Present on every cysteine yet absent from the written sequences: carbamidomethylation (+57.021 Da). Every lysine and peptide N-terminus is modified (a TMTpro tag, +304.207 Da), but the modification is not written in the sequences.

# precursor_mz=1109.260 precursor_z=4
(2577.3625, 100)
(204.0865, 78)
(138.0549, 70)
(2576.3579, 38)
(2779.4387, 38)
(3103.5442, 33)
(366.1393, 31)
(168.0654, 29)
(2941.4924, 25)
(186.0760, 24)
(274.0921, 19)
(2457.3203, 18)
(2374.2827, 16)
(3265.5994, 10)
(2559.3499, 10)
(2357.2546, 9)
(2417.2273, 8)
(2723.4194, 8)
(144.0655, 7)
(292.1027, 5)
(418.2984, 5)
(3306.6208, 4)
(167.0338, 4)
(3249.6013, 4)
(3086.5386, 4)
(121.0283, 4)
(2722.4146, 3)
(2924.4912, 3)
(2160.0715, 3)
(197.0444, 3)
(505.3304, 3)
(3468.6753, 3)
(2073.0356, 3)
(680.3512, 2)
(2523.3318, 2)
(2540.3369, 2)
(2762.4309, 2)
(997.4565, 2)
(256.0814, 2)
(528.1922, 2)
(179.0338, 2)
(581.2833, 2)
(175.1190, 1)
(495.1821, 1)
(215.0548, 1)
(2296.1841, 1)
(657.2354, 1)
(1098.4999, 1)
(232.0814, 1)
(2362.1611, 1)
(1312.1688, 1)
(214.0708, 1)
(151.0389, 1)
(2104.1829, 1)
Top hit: ISPGKN[Glycan:HexNAc4Hex5Fuc1NeuAc1]ATGMEVGWYR
Confidence in the match: good
Modifications: an N-glycan of composition HexNAc4Hex5Fuc1NeuAc1 on N6
Elemental formula: C173[13C]14H299N29[15N]4O86S
Matched intensity: 62%
Bond coverage: 7 of 15
Source protein: Myelin-oligodendrocyte glycoprotein (Mog, Q63345)
Location: 53-68
Precursor neutral mass: 4433.011 Da
Order not fixed by the main ion series: P3-A7, G9-E11, G13-Y15
Peak annotations:
(2577.3625, 100) = Y1
(204.0865, 78) = HexNAc oxonium
(138.0549, 70) = HexNAc fragment oxonium
(2576.3579, 38) = ?
(2779.4387, 38) = ?
(3103.5442, 33) = ?
(366.1393, 31) = HexHexNAc oxonium
(168.0654, 29) = HexNAc-2H2O oxonium
(2941.4924, 25) = ?
(186.0760, 24) = HexNAc-H2O oxonium
(274.0921, 19) = NeuAc-H2O oxonium
(2457.3203, 18) = ?
(2374.2827, 16) = Y0
(3265.5994, 10) = ?
(2559.3499, 10) = ?
(2357.2546, 9) = ?
(2417.2273, 8) = ?
(2723.4194, 8) = Y1+Fuc
(144.0655, 7) = HexNAc fragment oxonium
(292.1027, 5) = NeuAc oxonium
(418.2984, 5) = b1
(3306.6208, 4) = ?
(167.0338, 4) = ?
(3249.6013, 4) = ?
(3086.5386, 4) = ?
(121.0283, 4) = ?
(2722.4146, 3) = ?
(2924.4912, 3) = ?
(2160.0715, 3) = ?
(197.0444, 3) = ?
(505.3304, 3) = b2
(3468.6753, 3) = ?
(2073.0356, 3) = ?
(680.3512, 2) = y5
(2523.3318, 2) = ?
(2540.3369, 2) = ?
(2762.4309, 2) = ?
(997.4565, 2) = y8
(256.0814, 2) = ?
(528.1922, 2) = Hex2HexNAc oxonium
(179.0338, 2) = ?
(581.2833, 2) = y4
(175.1190, 1) = y1
(495.1821, 1) = ?
(215.0548, 1) = ?
(2296.1841, 1) = ?
(657.2354, 1) = HexHexNAcNeuAc oxonium
(1098.4999, 1) = y9
(232.0814, 1) = ?
(2362.1611, 1) = ?
(1312.1688, 1) = ?
(214.0708, 1) = ?
(151.0389, 1) = ?
(2104.1829, 1) = ?

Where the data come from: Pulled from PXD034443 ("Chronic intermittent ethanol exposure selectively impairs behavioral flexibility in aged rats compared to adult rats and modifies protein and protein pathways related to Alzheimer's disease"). The biological material was derived from Rattus norvegicus. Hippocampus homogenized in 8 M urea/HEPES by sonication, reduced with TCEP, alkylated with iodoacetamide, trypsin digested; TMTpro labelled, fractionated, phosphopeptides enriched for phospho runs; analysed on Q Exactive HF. Experimental condition: material: hippocampus; time: aged (70 weeks old at start); tmt mix: ethanol gavage and water gavage rats; fraction: 8. Digest: trypsin. Analysis was carried out on Q Exactive HF.